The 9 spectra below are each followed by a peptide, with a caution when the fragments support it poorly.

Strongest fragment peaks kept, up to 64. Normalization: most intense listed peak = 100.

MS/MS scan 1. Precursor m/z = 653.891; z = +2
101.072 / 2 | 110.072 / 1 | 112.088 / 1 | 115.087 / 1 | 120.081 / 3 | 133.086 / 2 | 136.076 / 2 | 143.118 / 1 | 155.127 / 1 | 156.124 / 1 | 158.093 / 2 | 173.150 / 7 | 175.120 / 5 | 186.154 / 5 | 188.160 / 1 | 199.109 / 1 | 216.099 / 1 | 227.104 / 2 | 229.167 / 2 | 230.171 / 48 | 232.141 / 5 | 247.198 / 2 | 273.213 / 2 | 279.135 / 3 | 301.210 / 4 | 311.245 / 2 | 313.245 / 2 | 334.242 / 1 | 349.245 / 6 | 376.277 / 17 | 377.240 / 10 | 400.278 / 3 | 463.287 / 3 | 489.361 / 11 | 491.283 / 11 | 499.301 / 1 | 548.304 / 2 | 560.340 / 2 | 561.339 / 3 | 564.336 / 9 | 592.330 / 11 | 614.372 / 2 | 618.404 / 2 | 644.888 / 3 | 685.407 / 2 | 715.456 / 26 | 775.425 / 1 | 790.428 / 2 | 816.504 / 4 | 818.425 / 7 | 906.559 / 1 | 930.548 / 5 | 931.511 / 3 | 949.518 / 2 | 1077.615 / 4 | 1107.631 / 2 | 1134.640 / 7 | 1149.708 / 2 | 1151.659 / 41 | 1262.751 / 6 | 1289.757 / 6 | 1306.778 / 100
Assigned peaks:
376.277	y(1) +K[+229.1629]
489.361	y(2) +L
618.404	y(3) +E
715.456	y(4) +P
816.504	y(5) +T
930.548	y(6) +N
377.240	b(1) +[+229.1629]-F
491.283	b(2) +N
592.330	b(3) +T
818.425	b(5) +PE
931.511	b(6) +L
349.245	a(1)
463.287	a(2)
564.336	a(3)
790.428	a(5)
644.888	prec-H2O^2
1306.778	prec
120.081	imm(F)
230.171	tag ion
Peptide candidates:
1) [+229.1629]-FNTPELK[+229.1629] (secure)
Molecular formula: C55[13C]8H101N11[15N]2O16 | Calculated monoisotopic mass: 1305.7698 Da | Bonds covered: 6 of 6

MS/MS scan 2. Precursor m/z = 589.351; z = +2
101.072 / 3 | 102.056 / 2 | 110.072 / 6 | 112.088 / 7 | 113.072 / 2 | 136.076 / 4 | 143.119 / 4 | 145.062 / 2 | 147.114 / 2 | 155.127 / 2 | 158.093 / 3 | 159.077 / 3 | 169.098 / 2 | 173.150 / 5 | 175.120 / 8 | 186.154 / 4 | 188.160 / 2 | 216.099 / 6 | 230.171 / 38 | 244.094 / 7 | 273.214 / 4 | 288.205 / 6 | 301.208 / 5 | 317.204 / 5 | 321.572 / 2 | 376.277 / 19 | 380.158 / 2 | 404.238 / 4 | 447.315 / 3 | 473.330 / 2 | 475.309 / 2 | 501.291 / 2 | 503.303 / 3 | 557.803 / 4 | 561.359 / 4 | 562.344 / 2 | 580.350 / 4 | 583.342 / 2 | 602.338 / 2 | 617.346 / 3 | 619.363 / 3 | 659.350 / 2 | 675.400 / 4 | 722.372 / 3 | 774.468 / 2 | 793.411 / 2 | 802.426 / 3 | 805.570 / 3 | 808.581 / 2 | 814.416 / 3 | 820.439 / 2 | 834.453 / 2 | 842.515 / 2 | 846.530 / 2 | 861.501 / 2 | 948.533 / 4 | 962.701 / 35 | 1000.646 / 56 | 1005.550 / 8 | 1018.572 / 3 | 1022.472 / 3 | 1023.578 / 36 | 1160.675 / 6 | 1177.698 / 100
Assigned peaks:
376.277	y(1) +K[+229.1629]
561.359	y(3) +GQ
675.400	y(4) +N
774.468	y(5) +V
861.501	y(6) +S
317.204	b(1) +[+229.1629]-S
404.238	b(2) +S
503.303	b(3) +V
617.346	b(4) +N
802.426	b(6) +GQ
475.309	a(3)
580.350	prec-H2O^2
1177.698	prec
101.072	imm(Q)
230.171	tag ion
Peptide candidates:
1) [+229.1629]-SSVNGQK[+229.1629] (uncertain)

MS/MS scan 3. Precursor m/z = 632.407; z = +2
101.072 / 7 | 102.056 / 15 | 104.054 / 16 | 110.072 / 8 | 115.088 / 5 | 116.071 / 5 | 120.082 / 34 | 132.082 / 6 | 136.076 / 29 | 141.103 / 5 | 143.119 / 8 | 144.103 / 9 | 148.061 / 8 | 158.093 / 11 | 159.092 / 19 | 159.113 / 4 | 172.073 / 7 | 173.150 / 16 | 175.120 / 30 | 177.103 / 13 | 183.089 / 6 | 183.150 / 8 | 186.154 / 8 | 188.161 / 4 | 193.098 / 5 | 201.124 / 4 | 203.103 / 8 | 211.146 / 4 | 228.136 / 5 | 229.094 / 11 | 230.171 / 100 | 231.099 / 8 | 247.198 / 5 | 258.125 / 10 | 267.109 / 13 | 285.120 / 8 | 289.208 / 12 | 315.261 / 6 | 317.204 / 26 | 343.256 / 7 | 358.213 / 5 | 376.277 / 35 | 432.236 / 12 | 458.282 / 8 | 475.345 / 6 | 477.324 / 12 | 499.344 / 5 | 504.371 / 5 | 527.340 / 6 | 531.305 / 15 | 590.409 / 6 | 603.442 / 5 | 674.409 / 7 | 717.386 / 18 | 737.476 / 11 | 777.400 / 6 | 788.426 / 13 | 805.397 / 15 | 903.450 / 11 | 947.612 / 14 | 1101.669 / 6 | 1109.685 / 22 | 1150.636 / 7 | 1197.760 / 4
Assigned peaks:
376.277	y(1) +K[+229.1629]
477.324	y(2) +T
590.409	y(3) +L
737.476	y(4) +F
947.612	y(6) +PI
317.204	b(1) +[+229.1629]-S
527.340	b(3) +PI
674.409	b(4) +F
289.208	a(1)
499.344	a(3)
358.213	internal PIF
120.082	imm(F)
230.171	tag ion
Peptide candidates:
1) [+229.1629]-SPIFLTK[+229.1629] (probable)
Molecular formula: C55[13C]8H104N10[15N]2O14 | Calculated monoisotopic mass: 1262.8004 Da | Bonds covered: 5 of 6 | Organism: Cupriavidus necator

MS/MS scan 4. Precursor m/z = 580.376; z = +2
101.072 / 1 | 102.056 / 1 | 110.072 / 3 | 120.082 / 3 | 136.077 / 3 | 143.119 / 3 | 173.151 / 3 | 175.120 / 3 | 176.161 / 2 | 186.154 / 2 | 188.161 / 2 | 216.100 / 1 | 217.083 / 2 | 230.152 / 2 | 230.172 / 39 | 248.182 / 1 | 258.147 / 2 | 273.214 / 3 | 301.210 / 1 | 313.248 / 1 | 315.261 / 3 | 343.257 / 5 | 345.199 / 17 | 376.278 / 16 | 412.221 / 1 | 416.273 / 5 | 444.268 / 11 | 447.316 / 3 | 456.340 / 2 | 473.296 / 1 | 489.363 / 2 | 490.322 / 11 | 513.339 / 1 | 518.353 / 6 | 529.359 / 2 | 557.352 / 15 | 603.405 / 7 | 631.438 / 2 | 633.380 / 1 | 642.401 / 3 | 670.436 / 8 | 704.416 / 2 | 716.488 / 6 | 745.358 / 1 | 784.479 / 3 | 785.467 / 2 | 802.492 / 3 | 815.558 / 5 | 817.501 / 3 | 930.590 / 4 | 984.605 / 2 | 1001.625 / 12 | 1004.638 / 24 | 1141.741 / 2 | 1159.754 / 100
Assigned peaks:
376.278	y(1) +K[+229.1629]
447.316	y(2) +A
518.353	y(3) +A
704.416	y(5) +GE
817.501	y(6) +I
343.257	b(1) +[+229.1629]-I
456.340	b(2) +I
642.401	b(4) +GE
784.479	b(6) +AA
315.261	a(1)
1159.754	prec
102.056	imm(E)
230.172	tag ion
Peptide candidates:
1) [+229.1629]-IIGEAAK[+229.1629] (uncertain)
2) [+229.1629]-ILADAAK[+229.1629] (outside chance)
The evidence is split between these peptides.

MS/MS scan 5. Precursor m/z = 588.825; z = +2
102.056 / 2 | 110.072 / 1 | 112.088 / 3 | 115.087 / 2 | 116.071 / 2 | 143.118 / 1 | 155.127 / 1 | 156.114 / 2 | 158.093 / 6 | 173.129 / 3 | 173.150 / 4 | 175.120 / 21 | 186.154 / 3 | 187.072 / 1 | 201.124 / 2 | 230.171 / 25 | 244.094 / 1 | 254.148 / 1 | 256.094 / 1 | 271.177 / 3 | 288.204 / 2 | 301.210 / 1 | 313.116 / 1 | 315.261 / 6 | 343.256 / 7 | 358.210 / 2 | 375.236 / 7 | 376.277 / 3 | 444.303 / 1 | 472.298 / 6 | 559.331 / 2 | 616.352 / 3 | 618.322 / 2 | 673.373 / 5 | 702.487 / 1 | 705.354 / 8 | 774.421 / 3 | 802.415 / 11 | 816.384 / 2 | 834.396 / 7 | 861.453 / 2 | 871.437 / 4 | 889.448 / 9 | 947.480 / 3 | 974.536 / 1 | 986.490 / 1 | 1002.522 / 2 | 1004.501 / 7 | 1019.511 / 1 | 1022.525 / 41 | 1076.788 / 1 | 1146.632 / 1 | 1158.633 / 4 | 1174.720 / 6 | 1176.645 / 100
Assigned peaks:
175.120	y(1) +R
288.204	y(2) +L
375.236	y(3) +S
618.322	y(6) +GGE
705.354	y(7) +S
834.396	y(8) +E
343.256	b(1) +[+229.1629]-I
472.298	b(2) +E
559.331	b(3) +S
616.352	b(4) +G
673.373	b(5) +G
802.415	b(6) +E
889.448	b(7) +S
158.093	y(1)-NH3
271.177	y(2)-NH3
358.210	y(3)-NH3
816.384	y(8)-H2O
871.437	b(7)-H2O
315.261	a(1)
444.303	a(2)
774.421	a(6)
861.453	a(7)
1176.645	prec
244.094	internal GGE
102.056	imm(E)
112.088	imm(R-NH3)
230.171	tag ion
Peptide candidates:
1) [+229.1629]-IESGGESLR (secure)
Molecular formula: C46[13C]4H86N13[15N]O18 | Calculated monoisotopic mass: 1175.6349 Da | Bonds covered: 8 of 8 | Organism: Cupriavidus necator

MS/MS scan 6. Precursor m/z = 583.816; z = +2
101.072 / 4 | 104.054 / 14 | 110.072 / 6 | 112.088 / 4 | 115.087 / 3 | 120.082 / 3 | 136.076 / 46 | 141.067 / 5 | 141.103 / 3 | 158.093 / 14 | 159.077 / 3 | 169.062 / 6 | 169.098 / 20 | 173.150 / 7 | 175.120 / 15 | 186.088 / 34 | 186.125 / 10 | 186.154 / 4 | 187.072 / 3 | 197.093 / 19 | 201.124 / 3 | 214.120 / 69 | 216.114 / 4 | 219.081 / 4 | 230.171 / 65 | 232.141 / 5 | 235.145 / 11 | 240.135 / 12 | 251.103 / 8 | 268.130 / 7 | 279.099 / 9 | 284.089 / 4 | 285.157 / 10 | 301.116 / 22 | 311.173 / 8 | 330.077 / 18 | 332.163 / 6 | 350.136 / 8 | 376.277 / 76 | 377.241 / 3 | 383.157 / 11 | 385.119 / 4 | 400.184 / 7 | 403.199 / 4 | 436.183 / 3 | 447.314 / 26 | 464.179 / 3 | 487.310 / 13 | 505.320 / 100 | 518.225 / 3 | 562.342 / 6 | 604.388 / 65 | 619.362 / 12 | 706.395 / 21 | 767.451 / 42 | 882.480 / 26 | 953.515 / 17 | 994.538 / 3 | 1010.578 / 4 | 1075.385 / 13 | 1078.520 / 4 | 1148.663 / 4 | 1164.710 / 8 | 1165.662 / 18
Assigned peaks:
376.277	y(1) +K[+229.1629]
505.320	y(2) +E
604.388	y(3) +V
767.451	y(4) +Y
882.480	y(5) +D
953.515	y(6) +A
214.120	b(2) +VN
285.157	b(3) +A
400.184	b(4) +D
487.310	y(2)-H2O
197.093	b(2)-NH3
268.130	b(3)-NH3
383.157	b(4)-NH3
186.125	a(2)
158.093	internal NA-CO
159.077	internal AD-CO
186.088	internal NA
187.072	internal AD
251.103	internal DY-CO
279.099	internal DY
301.116	internal NAD
350.136	internal ADY
464.179	internal NADY
136.076	imm(Y)
230.171	tag ion
Peptide candidates:
1) VNADYVEK[+229.1629] (secure)
Molecular formula: C49[13C]4H84N11[15N]O17 | Calculated monoisotopic mass: 1165.6182 Da | Bonds covered: 6 of 7 | Organism: Cupriavidus necator

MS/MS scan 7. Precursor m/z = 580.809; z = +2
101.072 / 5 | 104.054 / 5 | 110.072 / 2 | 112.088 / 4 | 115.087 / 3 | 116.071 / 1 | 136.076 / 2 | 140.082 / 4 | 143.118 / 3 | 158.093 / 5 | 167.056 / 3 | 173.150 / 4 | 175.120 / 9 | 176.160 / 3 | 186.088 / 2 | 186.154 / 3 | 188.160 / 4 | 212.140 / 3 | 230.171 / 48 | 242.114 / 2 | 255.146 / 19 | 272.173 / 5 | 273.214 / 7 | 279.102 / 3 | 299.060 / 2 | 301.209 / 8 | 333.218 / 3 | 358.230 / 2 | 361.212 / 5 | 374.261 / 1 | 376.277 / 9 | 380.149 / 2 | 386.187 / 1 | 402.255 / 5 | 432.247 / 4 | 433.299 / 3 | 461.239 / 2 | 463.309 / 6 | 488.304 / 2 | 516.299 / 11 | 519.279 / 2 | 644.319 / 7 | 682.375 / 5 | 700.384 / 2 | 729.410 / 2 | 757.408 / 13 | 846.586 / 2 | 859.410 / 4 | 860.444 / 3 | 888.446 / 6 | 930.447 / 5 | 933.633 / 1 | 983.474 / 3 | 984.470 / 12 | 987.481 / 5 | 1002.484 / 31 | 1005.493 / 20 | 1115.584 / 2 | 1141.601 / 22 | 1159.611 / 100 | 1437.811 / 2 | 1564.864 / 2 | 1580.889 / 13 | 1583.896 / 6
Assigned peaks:
175.120	y(1) +R
272.173	y(2) +P
644.319	y(6)
859.410	y(8) +TN
301.209	b(1) +[+229.1629]-A
402.255	b(2) +T
516.299	b(3) +N
700.384	b(5) +PS
757.408	b(6) +G
888.446	b(7) +M
158.093	y(1)-NH3
255.146	y(2)-NH3
386.187	y(3)-NH3
682.375	b(5)-H2O
273.214	a(1)
374.261	a(2)
488.304	a(3)
729.410	a(6)
1159.611	prec
242.114	internal PSG
104.054	imm(M)
112.088	imm(R-NH3)
230.171	tag ion
Peptide candidates:
1) [+229.1629]-ATNPSGMPR at M+1 (secure)
Molecular formula: C45[13C]4H83N14[15N]O15S | Calculated monoisotopic mass: 1158.6018 Da | Bonds covered: 7 of 8 | Organism: Cupriavidus necator

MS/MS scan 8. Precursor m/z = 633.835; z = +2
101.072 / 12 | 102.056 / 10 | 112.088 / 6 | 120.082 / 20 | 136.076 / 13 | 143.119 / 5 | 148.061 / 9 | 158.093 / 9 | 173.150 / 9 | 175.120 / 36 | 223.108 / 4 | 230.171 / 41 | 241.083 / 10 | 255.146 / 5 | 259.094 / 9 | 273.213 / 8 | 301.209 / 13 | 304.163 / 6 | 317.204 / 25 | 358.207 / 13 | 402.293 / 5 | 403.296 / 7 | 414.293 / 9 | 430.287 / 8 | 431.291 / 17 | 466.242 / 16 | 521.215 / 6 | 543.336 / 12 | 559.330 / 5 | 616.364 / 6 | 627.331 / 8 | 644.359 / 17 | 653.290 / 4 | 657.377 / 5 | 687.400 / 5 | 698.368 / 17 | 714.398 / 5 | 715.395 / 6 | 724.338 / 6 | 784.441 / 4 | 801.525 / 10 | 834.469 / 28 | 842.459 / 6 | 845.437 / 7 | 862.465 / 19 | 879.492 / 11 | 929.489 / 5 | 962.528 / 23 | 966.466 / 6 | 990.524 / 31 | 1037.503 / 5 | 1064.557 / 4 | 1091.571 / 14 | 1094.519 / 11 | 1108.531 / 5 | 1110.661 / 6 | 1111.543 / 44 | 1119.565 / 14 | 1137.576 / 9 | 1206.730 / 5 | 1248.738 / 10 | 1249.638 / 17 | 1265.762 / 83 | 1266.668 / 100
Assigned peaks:
175.120	y(1) +R
724.338	y(6)
966.466	y(8) +LE
301.209	b(1) +[+229.1629]-A
414.293	b(2) +L
543.336	b(3) +E
657.377	b(4) +N
714.398	b(5) +G
842.459	b(6) +Q
929.489	b(7) +S
158.093	y(1)-NH3
273.213	a(1)
1266.668	prec
101.072	imm(Q)
102.056	imm(E)
112.088	imm(R-NH3)
136.076	imm(Y)
230.171	tag ion
Peptide candidates:
1) [+229.1629]-ALENGQSYR (probable)
Molecular formula: C51[13C]4H88N15[15N]O18 | Calculated monoisotopic mass: 1265.6567 Da | Bonds covered: 8 of 8

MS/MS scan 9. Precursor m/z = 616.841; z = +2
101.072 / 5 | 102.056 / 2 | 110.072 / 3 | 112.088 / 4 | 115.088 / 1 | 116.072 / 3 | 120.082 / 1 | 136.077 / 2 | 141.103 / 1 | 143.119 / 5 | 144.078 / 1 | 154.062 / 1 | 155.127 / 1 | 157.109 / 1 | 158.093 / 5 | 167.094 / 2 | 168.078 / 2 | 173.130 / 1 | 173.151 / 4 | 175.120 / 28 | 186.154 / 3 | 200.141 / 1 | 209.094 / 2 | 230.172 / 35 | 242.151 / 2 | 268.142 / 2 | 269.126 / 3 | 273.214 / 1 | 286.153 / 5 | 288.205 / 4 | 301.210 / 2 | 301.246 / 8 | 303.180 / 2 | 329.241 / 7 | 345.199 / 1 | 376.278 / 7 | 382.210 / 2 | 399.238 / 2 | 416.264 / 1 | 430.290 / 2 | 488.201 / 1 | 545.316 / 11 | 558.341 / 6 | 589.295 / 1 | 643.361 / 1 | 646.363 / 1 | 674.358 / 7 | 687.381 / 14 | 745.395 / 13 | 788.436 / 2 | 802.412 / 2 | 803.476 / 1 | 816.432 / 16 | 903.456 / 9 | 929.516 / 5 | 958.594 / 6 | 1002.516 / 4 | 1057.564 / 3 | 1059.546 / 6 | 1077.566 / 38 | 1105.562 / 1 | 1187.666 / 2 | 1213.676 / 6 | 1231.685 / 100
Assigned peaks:
175.120	y(1) +R
303.180	y(2) +Q
416.264	y(3) +L
558.341	y(5) +AA
687.381	y(6) +E
802.412	y(7) +D
903.456	y(8) +T
329.241	b(1) +[+229.1629]-V
430.290	b(2) +T
545.316	b(3) +D
674.358	b(4) +E
745.395	b(5) +A
816.432	b(6) +A
929.516	b(7) +L
1057.564	b(8) +Q
157.109	y(1)-H2O
158.093	y(1)-NH3
286.153	y(2)-NH3
399.238	y(3)-NH3
301.246	a(1)
646.363	a(4)
788.436	a(6)
1231.685	prec
101.072	imm(Q)
102.056	imm(E)
112.088	imm(R-NH3)
230.172	tag ion
Peptide candidates:
1) [+229.1629]-VTDEAALQR at M+1 (probable)
Molecular formula: C49[13C]4H91N14[15N]O18 | Calculated monoisotopic mass: 1230.6771 Da | Bonds covered: 8 of 8 | Organism: Cupriavidus necator

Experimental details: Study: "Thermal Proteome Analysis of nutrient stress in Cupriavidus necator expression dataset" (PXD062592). The sample under study is from Cupriavidus necator H16. Proteins were proteolysed with trypsin. Instrument of acquisition: Q Exactive. The peak lists were processed by MaxQuant, which moves fragments of known charge to their 1+ m/z.